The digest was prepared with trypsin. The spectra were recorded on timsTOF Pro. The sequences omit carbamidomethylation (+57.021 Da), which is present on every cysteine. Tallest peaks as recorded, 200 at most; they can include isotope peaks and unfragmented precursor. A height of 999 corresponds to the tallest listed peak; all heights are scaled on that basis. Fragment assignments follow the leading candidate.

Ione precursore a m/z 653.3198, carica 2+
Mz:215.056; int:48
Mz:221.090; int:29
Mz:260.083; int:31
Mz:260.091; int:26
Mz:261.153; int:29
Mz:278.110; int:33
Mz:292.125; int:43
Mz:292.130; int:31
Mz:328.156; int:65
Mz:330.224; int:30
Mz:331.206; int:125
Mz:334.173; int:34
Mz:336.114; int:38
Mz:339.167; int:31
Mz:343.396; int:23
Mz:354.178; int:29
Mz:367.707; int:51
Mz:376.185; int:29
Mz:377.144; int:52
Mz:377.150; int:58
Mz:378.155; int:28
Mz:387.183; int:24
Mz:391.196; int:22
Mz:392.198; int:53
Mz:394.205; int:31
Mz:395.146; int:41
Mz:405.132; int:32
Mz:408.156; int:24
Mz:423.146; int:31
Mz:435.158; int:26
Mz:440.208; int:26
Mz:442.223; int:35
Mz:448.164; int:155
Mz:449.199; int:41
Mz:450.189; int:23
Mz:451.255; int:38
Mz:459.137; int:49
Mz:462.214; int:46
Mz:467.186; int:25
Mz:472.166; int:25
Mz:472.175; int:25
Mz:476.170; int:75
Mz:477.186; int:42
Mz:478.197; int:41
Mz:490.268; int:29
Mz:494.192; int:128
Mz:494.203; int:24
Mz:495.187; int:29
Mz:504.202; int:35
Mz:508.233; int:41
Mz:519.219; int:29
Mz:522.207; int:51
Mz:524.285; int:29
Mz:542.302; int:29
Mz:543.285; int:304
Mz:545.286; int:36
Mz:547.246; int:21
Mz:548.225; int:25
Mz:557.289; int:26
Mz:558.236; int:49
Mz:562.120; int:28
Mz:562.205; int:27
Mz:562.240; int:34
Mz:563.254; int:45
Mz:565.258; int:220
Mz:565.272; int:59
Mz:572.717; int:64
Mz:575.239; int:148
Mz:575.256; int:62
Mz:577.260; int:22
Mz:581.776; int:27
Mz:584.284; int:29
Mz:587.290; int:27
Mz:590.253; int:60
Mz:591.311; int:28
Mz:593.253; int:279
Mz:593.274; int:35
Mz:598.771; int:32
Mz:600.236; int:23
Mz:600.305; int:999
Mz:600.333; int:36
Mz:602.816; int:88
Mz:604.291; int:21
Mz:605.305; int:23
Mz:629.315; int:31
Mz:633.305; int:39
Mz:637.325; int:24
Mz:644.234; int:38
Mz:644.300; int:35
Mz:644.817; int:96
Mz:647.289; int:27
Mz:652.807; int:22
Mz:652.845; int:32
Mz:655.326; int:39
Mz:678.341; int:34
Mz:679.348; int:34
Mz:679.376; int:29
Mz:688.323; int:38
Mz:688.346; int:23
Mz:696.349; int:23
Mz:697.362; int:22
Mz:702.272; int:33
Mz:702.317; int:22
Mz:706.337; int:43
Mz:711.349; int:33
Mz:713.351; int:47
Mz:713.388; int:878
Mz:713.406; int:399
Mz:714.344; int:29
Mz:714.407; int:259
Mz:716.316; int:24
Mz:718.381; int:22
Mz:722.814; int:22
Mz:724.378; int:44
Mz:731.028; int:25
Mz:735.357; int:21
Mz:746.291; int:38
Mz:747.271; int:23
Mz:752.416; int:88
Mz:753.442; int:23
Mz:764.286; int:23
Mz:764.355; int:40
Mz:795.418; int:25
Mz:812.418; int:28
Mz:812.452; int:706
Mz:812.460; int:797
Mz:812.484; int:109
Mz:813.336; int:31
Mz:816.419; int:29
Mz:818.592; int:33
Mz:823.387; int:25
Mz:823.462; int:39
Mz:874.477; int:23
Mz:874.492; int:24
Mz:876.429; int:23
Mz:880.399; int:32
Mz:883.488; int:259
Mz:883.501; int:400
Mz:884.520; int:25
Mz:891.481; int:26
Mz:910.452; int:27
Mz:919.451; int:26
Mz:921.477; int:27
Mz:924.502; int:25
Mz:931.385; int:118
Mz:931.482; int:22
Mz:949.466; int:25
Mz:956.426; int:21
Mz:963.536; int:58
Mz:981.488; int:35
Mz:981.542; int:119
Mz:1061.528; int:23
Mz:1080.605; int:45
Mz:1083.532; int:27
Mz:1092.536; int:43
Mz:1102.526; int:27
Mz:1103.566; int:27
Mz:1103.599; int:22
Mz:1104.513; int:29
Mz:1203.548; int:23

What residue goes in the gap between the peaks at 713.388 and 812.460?
Gap: 99.072 | Match: valine (V) | Residue mass: 99.068

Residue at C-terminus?
Arginine [R].

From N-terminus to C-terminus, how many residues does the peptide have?
Residue count: 13.

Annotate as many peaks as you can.
- 331.206: y3+ +GVR
- 543.285: y5+ +PD
- 600.305: y6+ +G
- 713.388: y7+ +I
- 812.460: y8+ +V
- 883.501: y9+ +A
- 1103.566: y11+ +GY
- 260.083: b3+ +SDG
- 423.146: b4+ +Y
- 494.192: b5+ +A
- 593.253: b6+ +V
- 706.337: b7+ +I
- 405.132: b4-H2O+
- 476.170: b5-H2O+
- 575.239: b6-H2O+
- 688.323: b7-H2O+
- 565.258: a6+
- 678.341: a7+
- 644.817: precursor-NH3++
- 221.090: internal-GY
- 292.125: internal-GYA
- 334.173: internal-YAV
- 336.114: internal-DGY
- 391.196: internal-GYAV

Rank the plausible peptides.
SDGYAVIGPDGVR
Match probability: 0.99

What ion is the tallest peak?
m/z 600.305 is assigned as y6+, that is, the last 6 residues (GPDGVR), charge 1+.

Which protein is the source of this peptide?
DUF4198 domain-containing protein (CA606_08660, A0A290MYV0), residues 62 to 74.